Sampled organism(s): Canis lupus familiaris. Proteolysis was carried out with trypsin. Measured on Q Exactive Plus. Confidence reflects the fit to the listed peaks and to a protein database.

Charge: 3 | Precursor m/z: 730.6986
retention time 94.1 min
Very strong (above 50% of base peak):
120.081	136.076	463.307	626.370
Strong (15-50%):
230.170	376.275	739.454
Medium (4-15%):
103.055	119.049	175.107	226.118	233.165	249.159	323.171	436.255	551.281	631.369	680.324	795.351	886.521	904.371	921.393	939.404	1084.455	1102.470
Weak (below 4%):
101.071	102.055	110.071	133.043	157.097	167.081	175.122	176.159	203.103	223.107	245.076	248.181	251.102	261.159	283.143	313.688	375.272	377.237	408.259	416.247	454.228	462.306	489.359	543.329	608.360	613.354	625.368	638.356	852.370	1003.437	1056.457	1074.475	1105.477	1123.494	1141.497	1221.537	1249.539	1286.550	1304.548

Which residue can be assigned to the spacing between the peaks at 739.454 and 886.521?
Delta = 147.067; match: phenylalanine (F) (residue mass 147.068).

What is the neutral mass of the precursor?
A neutral mass of 2189.074 Da follows from (m/z − 1.00728) × 3.

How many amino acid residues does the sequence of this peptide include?
Residue count: 17.

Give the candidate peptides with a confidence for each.
TTPPQLDEDGSYFLYSK(+229.16) (99%)

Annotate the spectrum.
101.071,Imm-Q
102.055,Imm-E
120.081,Imm-F
136.076,Imm-Y
175.107,a2
203.103,b2
223.107,internal SY-CO
226.118,internal PQ
230.170,tag ion
233.165,internal FL-CO
245.076,internal DE
251.102,internal SY
261.159,internal FL
313.688,y3^2+
323.171,internal PPQ
376.275,y1
436.255,internal PPQL
454.228,internal PQLD
463.307,y2
551.281,internal PPQLD
608.360,y3-H2O
626.370,y3
638.356,b6
680.324,internal PPQLDE
739.454,y4
886.521,y5
1123.494,b11-H2O
1141.497,b11
1286.550,b12-H2O